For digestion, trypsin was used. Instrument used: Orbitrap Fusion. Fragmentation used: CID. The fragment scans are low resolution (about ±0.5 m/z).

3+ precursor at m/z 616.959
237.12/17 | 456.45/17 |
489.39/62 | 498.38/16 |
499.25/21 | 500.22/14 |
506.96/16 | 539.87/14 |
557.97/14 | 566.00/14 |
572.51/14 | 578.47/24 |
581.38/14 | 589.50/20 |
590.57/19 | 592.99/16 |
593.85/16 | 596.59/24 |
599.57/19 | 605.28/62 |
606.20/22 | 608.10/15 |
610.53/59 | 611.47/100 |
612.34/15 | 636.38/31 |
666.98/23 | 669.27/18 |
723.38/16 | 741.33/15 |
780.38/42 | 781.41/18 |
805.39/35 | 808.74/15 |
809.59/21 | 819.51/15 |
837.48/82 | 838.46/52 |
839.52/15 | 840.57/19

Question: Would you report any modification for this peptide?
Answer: The answer is no.

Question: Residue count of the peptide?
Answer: A total of 18 residues.

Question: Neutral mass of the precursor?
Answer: The expression (m/z − 1.00728) × 3 evaluates to 1847.855 Da.

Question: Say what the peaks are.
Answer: {"837.48": "y8", "489.39": "y4", "838.46": "y8 isotope", "780.38": "y7", "636.38": "y5", "666.98": "y14-H2O^2", "499.25": "b4", "781.41": "y7 isotope", "456.45": "b9^2", "237.12": "b2", "506.96": "b10^2", "723.38": "y6"}

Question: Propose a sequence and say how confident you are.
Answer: VHDFPSGNGTGGSFSLNR
Estimated confidence: 99%
Next best: nothing close

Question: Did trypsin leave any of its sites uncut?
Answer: No missed sites.

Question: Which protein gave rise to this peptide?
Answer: E3 ubiquitin-protein ligase TRIP12 (TRIP12, Q14669), residues 1236 to 1253.

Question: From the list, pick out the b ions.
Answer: b2, b4, b9 and b10.